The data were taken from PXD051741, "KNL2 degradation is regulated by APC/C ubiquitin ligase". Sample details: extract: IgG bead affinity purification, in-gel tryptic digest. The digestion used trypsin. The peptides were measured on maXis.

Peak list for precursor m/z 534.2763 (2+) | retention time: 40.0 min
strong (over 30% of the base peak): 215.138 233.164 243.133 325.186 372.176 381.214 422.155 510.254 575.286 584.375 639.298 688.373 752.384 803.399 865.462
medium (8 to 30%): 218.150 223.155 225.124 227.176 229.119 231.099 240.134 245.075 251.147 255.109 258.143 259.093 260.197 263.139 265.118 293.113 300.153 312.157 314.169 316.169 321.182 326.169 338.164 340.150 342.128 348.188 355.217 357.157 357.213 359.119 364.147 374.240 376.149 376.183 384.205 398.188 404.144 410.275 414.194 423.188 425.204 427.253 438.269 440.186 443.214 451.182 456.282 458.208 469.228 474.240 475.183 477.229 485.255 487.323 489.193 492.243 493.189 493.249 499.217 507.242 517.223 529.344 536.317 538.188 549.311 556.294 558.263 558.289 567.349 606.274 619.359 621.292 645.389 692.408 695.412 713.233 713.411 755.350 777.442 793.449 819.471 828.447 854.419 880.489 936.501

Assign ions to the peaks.
218.150 y_2, 316.169 b_3, 372.176 internal-LEE, 381.214 y_3, 404.144 internal-EEY-H2O, 422.155 internal-EEY, 427.253 internal-AILE, 492.243 y_4-H2O, 493.189 internal-EEYA, 510.254 y_4, 558.289 b_5, 621.292 y_5-H2O, 639.298 y_5, 752.384 y_6, 865.462 y_7, 936.501 y_8

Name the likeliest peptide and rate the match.
MAILEEYAK
Match probability: 99%

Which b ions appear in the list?
b3 and b5.

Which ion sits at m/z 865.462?
The peak at m/z 865.462 is y_7: the last 7 residues (ILEEYAK), charge 1+.

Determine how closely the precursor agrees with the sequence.
The expected m/z is 534.2757, making the error +1.1 ppm.